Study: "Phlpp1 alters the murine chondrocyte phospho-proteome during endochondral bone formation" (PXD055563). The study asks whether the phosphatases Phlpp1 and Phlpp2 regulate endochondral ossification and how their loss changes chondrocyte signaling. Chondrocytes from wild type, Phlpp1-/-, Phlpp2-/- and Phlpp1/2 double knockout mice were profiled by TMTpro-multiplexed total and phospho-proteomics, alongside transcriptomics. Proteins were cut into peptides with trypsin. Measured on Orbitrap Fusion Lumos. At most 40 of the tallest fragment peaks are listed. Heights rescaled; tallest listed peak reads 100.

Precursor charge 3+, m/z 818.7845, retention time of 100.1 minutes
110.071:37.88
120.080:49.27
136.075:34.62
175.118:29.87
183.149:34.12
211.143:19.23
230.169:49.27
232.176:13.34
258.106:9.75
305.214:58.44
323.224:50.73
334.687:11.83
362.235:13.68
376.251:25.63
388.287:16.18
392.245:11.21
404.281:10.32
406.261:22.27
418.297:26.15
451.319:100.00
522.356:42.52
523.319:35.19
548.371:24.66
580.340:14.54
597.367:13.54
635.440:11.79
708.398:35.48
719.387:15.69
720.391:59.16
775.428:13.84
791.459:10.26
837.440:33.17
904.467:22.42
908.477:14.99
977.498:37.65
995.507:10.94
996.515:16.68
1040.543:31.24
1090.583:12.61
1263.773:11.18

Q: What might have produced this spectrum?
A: [+304.2071]-AFGQEASLPLAGEEDLAK[+304.2071], 0.99

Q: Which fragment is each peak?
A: 120.080 imm F, 258.106 int. AGE, 305.214 whole tag, 376.251 b1, 451.319 y1, 522.356 y2, 523.319 b2, 580.340 b3, 635.440 y3, 708.398 b4, 837.440 b5, 908.477 b6, 977.498 b7-H2O, 995.507 b7, 1090.583 b8-H2O